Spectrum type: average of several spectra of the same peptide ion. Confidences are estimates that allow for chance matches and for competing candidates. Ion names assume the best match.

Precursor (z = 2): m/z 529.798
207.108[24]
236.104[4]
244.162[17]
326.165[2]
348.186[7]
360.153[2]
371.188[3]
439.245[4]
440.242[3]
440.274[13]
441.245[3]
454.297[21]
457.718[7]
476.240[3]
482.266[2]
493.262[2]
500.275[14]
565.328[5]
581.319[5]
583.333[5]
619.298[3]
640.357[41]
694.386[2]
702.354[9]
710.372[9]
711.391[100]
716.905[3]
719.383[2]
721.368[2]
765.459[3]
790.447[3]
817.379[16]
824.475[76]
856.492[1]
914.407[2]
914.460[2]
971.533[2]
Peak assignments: 244.162 (y2 +PK), 454.297 (y4 +PL), 583.333 (y5 +E), 640.357 (y6 +G), 711.391 (y7 +A), 824.475 (y8 +L), 971.533 (y9 +F), 348.186 (b3 +SFL), 476.240 (b5 +AG), 565.328 (y5-H2O), 207.108 (a2), 371.188 (LAGE internal)
Call: SFLAGEPLPK, probability 99%
Mods: none; Molecular formula: C50H79N11O14; Theoretical neutral mass: 1057.5808 Da; Intensity explained: 72%

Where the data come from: The origin of the sample is Zea mays. Peptides were fragmented with CID.